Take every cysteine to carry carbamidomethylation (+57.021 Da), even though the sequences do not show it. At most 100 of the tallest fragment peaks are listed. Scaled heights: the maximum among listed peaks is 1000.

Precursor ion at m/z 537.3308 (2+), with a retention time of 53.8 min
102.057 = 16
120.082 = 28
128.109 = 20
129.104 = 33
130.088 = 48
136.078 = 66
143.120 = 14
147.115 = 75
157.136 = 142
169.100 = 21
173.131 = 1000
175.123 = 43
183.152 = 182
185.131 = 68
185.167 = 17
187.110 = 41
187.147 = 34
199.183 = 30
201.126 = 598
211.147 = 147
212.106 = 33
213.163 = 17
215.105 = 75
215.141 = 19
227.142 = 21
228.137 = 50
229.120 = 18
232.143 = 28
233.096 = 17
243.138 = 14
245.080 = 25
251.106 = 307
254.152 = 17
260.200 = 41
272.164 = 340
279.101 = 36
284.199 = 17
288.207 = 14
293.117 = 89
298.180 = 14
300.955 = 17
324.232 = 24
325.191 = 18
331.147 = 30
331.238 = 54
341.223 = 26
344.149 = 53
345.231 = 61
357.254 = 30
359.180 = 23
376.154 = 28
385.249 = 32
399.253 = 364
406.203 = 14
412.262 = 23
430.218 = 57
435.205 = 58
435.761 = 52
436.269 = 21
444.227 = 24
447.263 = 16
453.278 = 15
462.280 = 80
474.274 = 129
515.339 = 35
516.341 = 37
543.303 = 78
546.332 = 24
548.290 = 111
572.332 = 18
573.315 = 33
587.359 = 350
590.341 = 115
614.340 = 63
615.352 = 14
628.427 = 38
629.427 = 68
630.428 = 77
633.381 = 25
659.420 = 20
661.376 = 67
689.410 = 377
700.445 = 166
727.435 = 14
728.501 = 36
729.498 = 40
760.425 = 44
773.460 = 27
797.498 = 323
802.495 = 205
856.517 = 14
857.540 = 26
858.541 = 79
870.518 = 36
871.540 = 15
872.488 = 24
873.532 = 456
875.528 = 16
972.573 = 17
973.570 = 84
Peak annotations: 129.104 -> y1-18; 130.088 -> y1-17; 147.115 -> y1; 157.136 -> int. LA-28; 173.131 -> a2; 185.131 -> int. LA; 185.167 -> int. IV-28; 201.126 -> b2; 213.163 -> int. IV; 228.137 -> int. VQ; 254.152 -> b3-18; 260.200 -> y2; 272.164 -> b3; 284.199 -> int. AIV; 331.147 -> int. QMA; 331.238 -> y3; 341.223 -> int. IVQ; 357.254 -> a4; 359.180 -> int. VQM; 385.249 -> b4; 412.262 -> int. AIVQ; 430.218 -> int. VQMA; 462.280 -> y4; 573.315 -> y5-17; 590.341 -> y5; 689.410 -> y6; 802.495 -> y7; 873.532 -> y8
Candidate: SLAIVQMAIK [very high]
Modifications: none
Molecular formula: C48H88N12O13S
Calculated mass: 1072.6315 Da
Error: +14.5 ppm
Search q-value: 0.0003
Order not shown by the fragments: S1-L2

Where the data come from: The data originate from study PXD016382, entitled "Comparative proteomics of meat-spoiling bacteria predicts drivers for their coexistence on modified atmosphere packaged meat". Sample conditions: material: bacterial cells; medium: meat simulation medium; time: exponential growth phase. enzyme=trypsin. Data were collected with HCD fragmentation on Q Exactive HF-X.